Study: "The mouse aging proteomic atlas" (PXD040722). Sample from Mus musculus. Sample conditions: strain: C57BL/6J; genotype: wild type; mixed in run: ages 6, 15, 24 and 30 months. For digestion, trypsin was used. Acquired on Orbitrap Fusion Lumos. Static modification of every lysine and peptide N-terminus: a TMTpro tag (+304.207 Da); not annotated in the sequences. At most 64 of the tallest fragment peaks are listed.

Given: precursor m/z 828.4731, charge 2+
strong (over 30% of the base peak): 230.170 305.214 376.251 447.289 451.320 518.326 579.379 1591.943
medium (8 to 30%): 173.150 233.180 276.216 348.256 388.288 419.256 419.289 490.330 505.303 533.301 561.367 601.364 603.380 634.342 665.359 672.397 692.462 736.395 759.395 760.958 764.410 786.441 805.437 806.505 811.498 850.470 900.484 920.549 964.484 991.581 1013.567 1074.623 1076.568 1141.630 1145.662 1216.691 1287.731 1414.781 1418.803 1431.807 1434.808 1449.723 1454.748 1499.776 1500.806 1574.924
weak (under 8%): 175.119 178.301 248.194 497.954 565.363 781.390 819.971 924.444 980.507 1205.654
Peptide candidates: {"AAAM[Oxidation]ANNLQK": 0.99}
Mods: oxidation on M4
Formula: C58[13C]14H124N16[15N]4O21S
Monoisotopic mass: 1654.9322 Da
Explained intensity: 54%
Backbone bonds with an ion: 9 of 9
Source protein: RNA-binding protein 39 (Rbm39, Q8VH51)
Taxon: Mus musculus
Measured neutral mass: 1654.932 Da
Stretches of unproven order: none
Marked peaks: y1 = 451.320, y2 = 579.379, y3 = 692.462, y4 = 806.505, y5 = 920.549, y6 = 991.581, b1 = 376.251, b2 = 447.289, b3 = 518.326, b4 = 665.359, b5 = 736.395, b7 = 964.484, y2-H2O = 561.367, y7-CH4SO = 1074.623, y8-CH4SO = 1145.662, y9-CH4SO = 1216.691, b4-CH4SO = 601.364, b5-CH4SO = 672.397, b6-CH4SO = 786.441, b7-CH4SO = 900.484, b8-CH4SO = 1013.567, b9-CH4SO = 1141.630, a1 = 348.256, a2 = 419.289, a3 = 490.330, cleaved tag = 305.214